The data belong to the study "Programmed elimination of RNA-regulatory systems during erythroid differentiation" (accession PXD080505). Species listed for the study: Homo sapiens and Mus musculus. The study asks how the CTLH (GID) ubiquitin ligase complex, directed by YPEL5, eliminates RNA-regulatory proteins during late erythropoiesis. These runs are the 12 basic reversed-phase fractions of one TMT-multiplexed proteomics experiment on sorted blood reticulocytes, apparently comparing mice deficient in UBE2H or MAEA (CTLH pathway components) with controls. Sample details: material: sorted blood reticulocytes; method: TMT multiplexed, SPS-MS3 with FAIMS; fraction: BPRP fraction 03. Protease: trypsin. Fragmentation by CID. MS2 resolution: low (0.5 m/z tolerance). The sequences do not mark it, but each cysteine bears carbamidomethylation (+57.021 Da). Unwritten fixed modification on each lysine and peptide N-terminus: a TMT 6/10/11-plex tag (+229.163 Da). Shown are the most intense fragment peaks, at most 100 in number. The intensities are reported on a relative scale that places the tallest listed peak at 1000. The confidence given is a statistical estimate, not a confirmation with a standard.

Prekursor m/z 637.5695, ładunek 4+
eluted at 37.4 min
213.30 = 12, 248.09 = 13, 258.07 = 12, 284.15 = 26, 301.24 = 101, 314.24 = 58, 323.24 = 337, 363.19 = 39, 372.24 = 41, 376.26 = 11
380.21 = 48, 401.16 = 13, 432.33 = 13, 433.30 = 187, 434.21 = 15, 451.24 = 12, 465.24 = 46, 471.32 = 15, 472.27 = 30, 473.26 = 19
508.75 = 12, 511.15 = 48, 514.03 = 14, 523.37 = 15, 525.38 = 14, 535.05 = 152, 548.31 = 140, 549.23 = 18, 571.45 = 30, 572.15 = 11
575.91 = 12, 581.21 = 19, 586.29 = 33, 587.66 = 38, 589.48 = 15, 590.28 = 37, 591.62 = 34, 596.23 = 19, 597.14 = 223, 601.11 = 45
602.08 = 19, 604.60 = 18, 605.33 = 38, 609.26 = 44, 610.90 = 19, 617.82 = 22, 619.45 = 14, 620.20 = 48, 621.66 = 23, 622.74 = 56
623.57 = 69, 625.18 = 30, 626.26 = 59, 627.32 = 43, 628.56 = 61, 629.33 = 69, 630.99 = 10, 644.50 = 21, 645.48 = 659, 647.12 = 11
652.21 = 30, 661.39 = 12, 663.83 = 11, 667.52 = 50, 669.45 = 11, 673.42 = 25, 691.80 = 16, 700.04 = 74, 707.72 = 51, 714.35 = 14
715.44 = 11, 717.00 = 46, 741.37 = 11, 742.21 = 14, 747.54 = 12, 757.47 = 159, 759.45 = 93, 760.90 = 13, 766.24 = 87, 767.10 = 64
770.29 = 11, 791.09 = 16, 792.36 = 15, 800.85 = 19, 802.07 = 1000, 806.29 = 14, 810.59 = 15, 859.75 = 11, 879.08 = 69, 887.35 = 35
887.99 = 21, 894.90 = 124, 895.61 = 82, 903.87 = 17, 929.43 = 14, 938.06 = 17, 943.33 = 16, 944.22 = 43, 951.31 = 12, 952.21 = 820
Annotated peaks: y2 433.30, y3 548.31, y4 645.48, y4^2 323.24, y5 759.45, b10^2 673.42, b11^2 717.00, b12^2 766.24, b13^2 802.07, b14^2 894.90, b15^2 952.21, b12-H2O^2 757.47, y2 13C 434.21, y3 13C 549.23
Top candidate: MSQSHEDSLTSVAWNPDGK
Estimated confidence: 0.99
Next best: none
Modified residues: only the fixed ones
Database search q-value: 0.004
Measured neutral mass: 2546.249 Da
Residues whose order the peaks leave open: M1-T10, G18-K19